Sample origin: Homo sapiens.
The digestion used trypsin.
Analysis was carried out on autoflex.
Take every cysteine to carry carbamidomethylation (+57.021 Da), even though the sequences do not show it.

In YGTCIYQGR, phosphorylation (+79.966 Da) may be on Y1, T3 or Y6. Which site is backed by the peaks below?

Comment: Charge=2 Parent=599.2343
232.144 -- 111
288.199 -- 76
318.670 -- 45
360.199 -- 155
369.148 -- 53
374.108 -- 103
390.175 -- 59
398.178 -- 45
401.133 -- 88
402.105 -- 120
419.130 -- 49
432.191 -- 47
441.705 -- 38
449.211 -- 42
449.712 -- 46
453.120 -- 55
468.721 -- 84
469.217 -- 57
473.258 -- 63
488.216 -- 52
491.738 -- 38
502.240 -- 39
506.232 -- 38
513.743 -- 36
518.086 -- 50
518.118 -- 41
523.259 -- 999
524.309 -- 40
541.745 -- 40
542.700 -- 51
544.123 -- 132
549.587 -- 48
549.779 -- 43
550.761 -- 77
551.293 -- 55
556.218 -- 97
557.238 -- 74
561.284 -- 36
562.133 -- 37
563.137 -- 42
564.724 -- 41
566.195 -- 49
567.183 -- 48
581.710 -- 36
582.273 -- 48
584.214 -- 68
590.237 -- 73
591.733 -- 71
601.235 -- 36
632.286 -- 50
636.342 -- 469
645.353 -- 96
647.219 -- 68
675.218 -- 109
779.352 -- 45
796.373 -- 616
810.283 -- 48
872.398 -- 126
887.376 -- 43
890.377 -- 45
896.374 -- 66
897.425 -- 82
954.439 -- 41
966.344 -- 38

Result: site Y1, Y[Phospho]GTCIYQGR. The assignment to Y1 agrees with y7^2 at 449.211, y7 at 897.425 and y8 at 954.439, while the assignment to T3 does not. Evidence: y4 at 523.259, y5 at 636.342 and y6 at 796.373. Fits Y1. Does not fit Y6.

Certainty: confident
Fragment annotation: 232.144 y2; 360.199 y3; 523.259 y4; 636.342 y5; 796.373 y6; 897.425 y7; 449.211 y7^2; 954.439 y8; 402.105 b3; 562.133 b4; 675.218 b5; 966.344 b7; 506.232 y4-17; 779.352 y6-17; 390.175 y6-17^2; 468.721 y8-18^2; 469.217 y8-17^2; 544.123 b4-18; 374.108 a3; 647.219 a5; 590.237 precursor-18^2; 432.191 internal-GTCI; 449.712 y7^2+i